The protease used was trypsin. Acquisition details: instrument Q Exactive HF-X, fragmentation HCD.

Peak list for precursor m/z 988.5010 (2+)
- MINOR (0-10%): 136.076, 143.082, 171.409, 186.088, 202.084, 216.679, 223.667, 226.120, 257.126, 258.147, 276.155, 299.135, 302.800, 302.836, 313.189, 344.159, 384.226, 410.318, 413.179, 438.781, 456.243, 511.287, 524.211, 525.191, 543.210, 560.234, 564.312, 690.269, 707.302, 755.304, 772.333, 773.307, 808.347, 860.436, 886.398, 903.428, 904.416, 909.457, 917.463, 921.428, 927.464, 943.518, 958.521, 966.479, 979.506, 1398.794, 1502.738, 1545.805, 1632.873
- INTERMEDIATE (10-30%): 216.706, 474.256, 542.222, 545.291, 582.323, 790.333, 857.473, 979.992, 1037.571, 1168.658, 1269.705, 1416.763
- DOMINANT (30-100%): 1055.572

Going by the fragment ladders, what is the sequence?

For the precursor at m/z 988.5010 in charge state 2+, the neutral mass is 1974.987 Da.

y ladder from the C-terminus, baseline water + proton = 19.018:
y2 276.155: +257.137 = possibly E + K, or R + T
y4 474.256: +198.101 = possibly P + T
y5 545.291: +71.035 = A
y ion 857.473: +312.182 = an unassigned stretch
y ion 958.521: +101.048 = T
y ion 1055.572: +97.051 = P
y ion 1168.658: +113.086 = L/I
y ion 1269.705: +101.047 = T
y ion 1416.763: +147.058 = F
y ion 1545.805: +129.042 = E
Last y ion to MH+: 430.19 = an unassigned stretch

Series: b; read from: N-terminus; start: a proton (1.007):
b2 143.082: +142.075 = maybe A + A
b3 257.126: +114.044 = N
b4 344.159: +87.033 = S
b6 560.234: +216.075 = possibly C + L/I, or D + T, or E + S
b7 707.302: +147.068 = F
b8 808.347: +101.045 = T
b9 921.428: +113.081 = L/I
b ion 1502.738: +581.310 = an unassigned stretch

Across the two ladders, b 344.159 to the complement of y 1545.805: 87.04 = S

What the steps support is [142.075 Da]NSSEFTLPT[312.182 Da]A[198.101 Da][257.137 Da]; they leave the rest open. Each L may be isoleucine.

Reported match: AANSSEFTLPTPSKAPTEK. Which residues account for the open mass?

The gap of 142.075 is AA, calculated 142.074.
The gap of 312.182 is PSK, calculated 312.180.
The gap of 198.101 is PT, calculated 198.100.
The gap of 257.137 is EK, calculated 257.138.
The peptide's calculated mass is 1974.990 Da.

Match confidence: almost certain
Labelled peaks:
m/z 143.082: b2
m/z 186.088: int. AN
m/z 202.084: int. NS
m/z 257.126: b3
m/z 258.147: y2-H2O
m/z 276.155: y2
m/z 313.189: int. PSK
m/z 344.159: b4
m/z 384.226: int. PSKA
m/z 413.179: b5-H2O
m/z 456.243: y4-H2O
m/z 474.256: y4
m/z 511.287: int. PTPSK
m/z 542.222: b6-H2O
m/z 543.210: b6-NH3
m/z 545.291: y5
m/z 560.234: b6
m/z 582.323: int. PTPSKA
m/z 690.269: b7-NH3
m/z 707.302: b7
m/z 790.333: b8-H2O
m/z 808.347: b8
m/z 857.473: y8
m/z 860.436: y16(2+)
m/z 903.428: b9-H2O
m/z 904.416: b9-NH3
m/z 917.463: y17(2+)
m/z 921.428: b9
m/z 958.521: y9
m/z 979.506: p-H2O(2+)
m/z 979.992: p-NH3(2+)
m/z 1037.571: y10-H2O
m/z 1055.572: y10
m/z 1168.658: y11
m/z 1269.705: y12
m/z 1416.763: y13
m/z 1502.738: b15
m/z 1545.805: y14
m/z 1632.873: y15